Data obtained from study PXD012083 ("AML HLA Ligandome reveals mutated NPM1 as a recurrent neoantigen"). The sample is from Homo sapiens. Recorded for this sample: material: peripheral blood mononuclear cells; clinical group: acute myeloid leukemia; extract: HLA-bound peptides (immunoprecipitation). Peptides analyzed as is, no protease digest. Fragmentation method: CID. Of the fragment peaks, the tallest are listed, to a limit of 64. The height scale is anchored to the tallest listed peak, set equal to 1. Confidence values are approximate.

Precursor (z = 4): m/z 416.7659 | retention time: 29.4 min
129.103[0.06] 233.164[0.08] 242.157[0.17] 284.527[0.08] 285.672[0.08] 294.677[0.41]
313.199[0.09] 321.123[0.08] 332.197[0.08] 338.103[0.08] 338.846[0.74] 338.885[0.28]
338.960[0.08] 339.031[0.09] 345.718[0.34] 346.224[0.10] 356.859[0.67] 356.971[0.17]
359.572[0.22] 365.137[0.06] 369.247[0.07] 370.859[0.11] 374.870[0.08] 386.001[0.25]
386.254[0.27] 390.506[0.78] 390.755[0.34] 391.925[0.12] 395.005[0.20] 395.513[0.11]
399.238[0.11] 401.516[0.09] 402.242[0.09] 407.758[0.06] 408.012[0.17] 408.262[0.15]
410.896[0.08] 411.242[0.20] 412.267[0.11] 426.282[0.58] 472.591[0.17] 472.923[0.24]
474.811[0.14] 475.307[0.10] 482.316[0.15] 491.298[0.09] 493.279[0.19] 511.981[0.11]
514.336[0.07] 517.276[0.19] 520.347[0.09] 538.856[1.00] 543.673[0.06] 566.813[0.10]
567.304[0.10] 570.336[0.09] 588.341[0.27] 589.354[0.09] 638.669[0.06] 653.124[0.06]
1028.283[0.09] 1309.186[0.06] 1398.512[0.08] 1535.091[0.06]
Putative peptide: IAQRRILPKPTRKS
Estimated confidence: fairly high
Error: -1.5 ppm | Explained intensity: 31% | Bonds covered: 6 of 13 | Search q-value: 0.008 | Protein: Small ribosomal subunit protein eS7 (RPS7, P62081) | Organism: Homo sapiens | Order taken from the database: I1-R5, T11-K13
Peak labels:
ion	m/z
y4	491.298
y5	588.341
y5^2	294.677
b5^2	313.199
b7^2	426.282
b7^3	284.527
b8^2	474.811
b9^2	538.856
b9^3	359.572
b10^3	391.925
b13^3	520.347
y5-H2O	570.336
y5-H2O^2	285.672
prec-H2O^4	412.267
internal TRK	386.254